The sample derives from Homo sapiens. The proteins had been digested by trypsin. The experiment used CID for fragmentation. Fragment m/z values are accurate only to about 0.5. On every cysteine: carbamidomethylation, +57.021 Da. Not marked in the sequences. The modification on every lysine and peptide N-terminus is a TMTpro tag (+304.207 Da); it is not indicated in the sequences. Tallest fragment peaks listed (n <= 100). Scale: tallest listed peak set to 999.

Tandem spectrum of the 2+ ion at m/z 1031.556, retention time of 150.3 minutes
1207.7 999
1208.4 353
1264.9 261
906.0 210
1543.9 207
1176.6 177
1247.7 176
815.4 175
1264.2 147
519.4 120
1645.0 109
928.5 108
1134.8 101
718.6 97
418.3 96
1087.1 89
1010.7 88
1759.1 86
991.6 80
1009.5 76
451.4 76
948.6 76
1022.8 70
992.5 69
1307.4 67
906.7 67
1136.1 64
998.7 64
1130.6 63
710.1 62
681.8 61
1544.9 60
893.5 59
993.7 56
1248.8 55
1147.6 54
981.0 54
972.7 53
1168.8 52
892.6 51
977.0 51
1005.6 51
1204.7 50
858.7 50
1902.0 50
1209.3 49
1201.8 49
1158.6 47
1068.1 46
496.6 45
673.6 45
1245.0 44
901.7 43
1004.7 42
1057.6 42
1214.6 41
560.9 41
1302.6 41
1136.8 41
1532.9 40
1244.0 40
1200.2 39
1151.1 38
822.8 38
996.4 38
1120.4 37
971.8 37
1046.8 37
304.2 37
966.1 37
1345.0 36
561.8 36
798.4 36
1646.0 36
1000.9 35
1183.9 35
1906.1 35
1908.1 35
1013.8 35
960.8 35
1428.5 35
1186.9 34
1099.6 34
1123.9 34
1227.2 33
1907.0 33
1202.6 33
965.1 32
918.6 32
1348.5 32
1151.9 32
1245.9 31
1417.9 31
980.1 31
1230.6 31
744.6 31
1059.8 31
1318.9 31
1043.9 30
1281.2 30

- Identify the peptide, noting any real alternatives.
  1. LTPQNFELPWLDER [0.99]

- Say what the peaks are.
  304.2 → y2+
418.3 → b1+
519.4 → b2+
718.6 → y5+
744.6 → b4+
798.4 → y6-NH3+
815.4 → y6+
858.7 → b5+
928.5 → y7+
1005.6 → b6+
1057.6 → y8+
1134.8 → b7+
1204.7 → y9+
1247.7 → b8+
1248.8 → b8+ M+1
1318.9 → y10+
1345.0 → b9+
1543.9 → y12+
1544.9 → y12+ M+1
1645.0 → y13+
1646.0 → y13+ M+1
1759.1 → b12+

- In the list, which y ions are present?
  y2, y5, y6, y7, y8, y9, y10, y12 and y13.

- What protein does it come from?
  Male-specific lethal 1 homolog (MSL1, Q68DK7), residues 582 to 595.